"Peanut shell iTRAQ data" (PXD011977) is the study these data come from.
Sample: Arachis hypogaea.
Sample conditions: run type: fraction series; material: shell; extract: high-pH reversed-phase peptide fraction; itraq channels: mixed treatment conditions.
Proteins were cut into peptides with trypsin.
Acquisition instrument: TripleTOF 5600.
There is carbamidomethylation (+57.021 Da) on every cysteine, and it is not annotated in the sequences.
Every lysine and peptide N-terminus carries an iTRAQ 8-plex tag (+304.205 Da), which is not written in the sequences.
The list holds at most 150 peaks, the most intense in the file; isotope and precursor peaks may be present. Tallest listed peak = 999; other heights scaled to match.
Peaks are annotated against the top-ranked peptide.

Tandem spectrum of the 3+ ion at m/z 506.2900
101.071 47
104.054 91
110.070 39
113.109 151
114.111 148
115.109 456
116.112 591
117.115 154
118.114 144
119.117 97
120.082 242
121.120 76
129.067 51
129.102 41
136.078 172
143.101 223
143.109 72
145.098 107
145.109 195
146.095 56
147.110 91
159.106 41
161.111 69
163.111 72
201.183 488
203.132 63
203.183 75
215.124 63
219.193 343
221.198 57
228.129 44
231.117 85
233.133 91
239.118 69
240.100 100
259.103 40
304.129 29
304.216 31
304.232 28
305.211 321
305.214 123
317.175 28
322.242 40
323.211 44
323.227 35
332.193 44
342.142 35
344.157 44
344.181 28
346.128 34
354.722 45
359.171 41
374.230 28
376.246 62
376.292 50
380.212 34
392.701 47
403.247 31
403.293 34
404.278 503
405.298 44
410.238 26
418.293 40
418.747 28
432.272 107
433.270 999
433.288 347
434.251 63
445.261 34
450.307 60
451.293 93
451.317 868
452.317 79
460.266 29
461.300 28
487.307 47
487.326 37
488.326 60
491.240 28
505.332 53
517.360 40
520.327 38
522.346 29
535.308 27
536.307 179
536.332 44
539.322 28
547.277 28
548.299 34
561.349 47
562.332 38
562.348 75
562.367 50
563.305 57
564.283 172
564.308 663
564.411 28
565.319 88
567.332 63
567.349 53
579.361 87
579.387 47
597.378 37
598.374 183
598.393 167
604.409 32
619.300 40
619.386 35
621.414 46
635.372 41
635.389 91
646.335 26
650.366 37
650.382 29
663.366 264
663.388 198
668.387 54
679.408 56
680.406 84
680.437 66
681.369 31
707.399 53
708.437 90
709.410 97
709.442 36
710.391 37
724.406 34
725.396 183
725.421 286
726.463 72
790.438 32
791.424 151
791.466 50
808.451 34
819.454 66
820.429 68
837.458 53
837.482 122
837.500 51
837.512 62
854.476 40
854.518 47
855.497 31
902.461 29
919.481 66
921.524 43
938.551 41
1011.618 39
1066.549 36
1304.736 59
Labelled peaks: imm(Q) = 101.071 | imm(M) = 104.054 | reporter ion = 113.109 | reporter ion = 114.111 | reporter ion = 115.109 | reporter ion = 116.112 | reporter ion = 117.115 | reporter ion = 118.114 | reporter ion = 119.117 | reporter ion = 121.120 | intact tag = 305.211 | internal MVQ = 359.171 | b1 = 433.270 | y1 = 451.317 | y1 13C = 452.317 | a2 = 536.307 | b2-NH3 = 547.277 | b2 = 564.308 | y2 = 598.393 | a3 = 635.389 | b3 = 663.388 | y3-H2O = 708.437 | y3-NH3 = 709.410 | y3-H2O 13C = 709.442 | b4 = 791.424 | y4-NH3 = 837.482 | y4 = 854.518 | b5-NH3 = 902.461 | b5 = 919.481 | b6 = 1066.549
Possible sequences:
- QMVQQFK 0.98
Calculated monoisotopic mass: 1515.8693 Da | Error: -13.9 ppm | Matched intensity: 41%